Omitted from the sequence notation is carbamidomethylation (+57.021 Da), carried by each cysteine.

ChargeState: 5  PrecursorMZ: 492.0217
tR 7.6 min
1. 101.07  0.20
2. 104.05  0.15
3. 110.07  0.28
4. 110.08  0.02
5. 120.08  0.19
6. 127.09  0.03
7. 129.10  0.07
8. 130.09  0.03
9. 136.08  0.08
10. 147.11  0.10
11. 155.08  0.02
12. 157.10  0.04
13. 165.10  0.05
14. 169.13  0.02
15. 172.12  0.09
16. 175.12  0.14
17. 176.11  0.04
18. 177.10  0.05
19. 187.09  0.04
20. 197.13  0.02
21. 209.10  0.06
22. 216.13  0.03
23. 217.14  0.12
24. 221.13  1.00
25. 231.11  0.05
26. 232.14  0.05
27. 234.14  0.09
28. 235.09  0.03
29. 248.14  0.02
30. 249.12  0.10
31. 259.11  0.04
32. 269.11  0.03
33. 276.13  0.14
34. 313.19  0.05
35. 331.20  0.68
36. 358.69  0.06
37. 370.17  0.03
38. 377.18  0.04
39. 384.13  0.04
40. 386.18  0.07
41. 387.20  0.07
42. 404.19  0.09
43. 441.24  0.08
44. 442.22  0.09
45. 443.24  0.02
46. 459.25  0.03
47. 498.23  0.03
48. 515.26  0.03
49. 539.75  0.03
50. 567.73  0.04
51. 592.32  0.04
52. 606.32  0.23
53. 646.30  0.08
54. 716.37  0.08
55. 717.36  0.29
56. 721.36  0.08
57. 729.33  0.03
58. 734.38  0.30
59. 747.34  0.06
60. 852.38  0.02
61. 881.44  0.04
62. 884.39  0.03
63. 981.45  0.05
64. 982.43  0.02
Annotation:
175.12  y1
387.20  y3
515.26  y4
646.30  y5
747.34  y6
884.39  y7
981.45  y8
539.75  y9 2+
729.33  y13 2+
370.17  y3-NH3
498.23  y4-NH3
249.12  y4-H2O 2+
217.14  a2
384.13  int(DMH)
101.07  immonium Q
104.05  immonium M
110.07  immonium H
136.08  immonium Y
Proposed peptide: MIDMHAHYNAHGPPHTMQPDR - fairly high, 90%
Modified residues: none
Molecular formula: C104H154N34O30S3
Calculated mass: 2455.0732 Da
Precursor mass error: -0.4 ppm
Intensity explained: 24%
Bonds covered: 9 of 20
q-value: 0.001
Precursor neutral mass: 2455.072 Da

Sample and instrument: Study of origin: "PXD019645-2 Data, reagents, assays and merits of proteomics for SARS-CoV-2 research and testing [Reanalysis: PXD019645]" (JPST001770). Proteolytic enzyme: trypsin. Instrument for these spectra: Orbitrap Fusion Lumos.